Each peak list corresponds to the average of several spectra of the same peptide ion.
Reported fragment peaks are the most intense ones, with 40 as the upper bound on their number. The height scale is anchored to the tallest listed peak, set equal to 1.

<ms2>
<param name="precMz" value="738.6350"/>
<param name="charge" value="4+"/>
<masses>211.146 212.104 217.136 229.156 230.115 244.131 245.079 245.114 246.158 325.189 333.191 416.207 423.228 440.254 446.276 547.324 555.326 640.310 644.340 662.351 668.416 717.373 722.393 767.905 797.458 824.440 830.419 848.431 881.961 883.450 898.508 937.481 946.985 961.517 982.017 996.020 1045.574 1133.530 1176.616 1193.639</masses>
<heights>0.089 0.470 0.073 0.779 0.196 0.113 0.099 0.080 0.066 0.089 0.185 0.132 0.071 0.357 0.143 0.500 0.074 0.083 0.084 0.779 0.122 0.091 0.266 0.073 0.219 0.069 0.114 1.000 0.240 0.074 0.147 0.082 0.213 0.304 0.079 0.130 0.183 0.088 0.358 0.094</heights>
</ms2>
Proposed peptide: VVREALETFMKETIDEVLWDTLSAR (prob. 99%)
Modifications: none
Chemical formula: C131H211N33O42S
Monoisotopic mass: 2950.5110 Da
Cleavages seen: 16 of 24
Stretches of unproven order: V1-A5, K11-T13, E16-V17, A24-R25
Peaks accounted for: 245.079 (int DE), 246.158 (y2), 333.191 (y3), 416.207 (y7-NH3²⁺), 446.276 (y4), 547.324 (y5), 555.326 (b5), 644.340 (y6-H2O), 662.351 (y6), 668.416 (b6), 767.905 (b13²⁺), 797.458 (b7), 824.440 (b14²⁺), 830.419 (y7-H2O), 848.431 (y7), 881.961 (b15²⁺), 898.508 (b8), 937.481 (b16-H2O²⁺), 961.517 (y8), 996.020 (b17²⁺), 1045.574 (b9), 1176.616 (b10)

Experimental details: The sample material stems from Escherichia coli. Fragment ions were generated by HCD.